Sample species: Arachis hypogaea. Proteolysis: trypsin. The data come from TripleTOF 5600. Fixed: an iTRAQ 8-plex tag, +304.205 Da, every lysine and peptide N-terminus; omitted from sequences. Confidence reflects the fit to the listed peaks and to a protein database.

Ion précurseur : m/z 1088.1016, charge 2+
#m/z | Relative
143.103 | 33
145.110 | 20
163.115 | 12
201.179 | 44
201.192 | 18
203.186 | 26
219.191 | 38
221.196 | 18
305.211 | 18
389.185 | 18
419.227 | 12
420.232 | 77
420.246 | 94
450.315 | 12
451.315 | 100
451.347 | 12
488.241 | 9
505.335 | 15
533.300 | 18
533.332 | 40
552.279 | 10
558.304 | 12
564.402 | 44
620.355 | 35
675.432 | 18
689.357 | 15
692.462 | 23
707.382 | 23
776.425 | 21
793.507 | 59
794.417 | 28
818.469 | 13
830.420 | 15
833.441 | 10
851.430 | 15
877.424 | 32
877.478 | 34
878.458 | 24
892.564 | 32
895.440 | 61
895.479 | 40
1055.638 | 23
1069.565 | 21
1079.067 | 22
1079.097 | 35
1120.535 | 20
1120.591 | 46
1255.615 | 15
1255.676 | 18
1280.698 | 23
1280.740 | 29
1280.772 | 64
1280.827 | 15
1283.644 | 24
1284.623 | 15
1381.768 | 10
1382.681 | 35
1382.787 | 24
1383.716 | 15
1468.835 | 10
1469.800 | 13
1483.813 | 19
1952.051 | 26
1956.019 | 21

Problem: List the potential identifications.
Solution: DISSSTPQYVTQIK 0.99

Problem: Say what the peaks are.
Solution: intact tag at 305.211; b1 at 420.246; y1 at 451.315; a2 at 505.335; b2 at 533.332; y2 at 564.402; b3 at 620.355; y3-NH3 at 675.432; y3 at 692.462; b4 at 707.382; y4 at 793.507; b5 at 794.417; y5 at 892.564; b6 at 895.479; y6 at 1055.638; precursor-H2O++ at 1079.097; b8 at 1120.591; y8 at 1280.740; b9 at 1283.644; y10 at 1468.835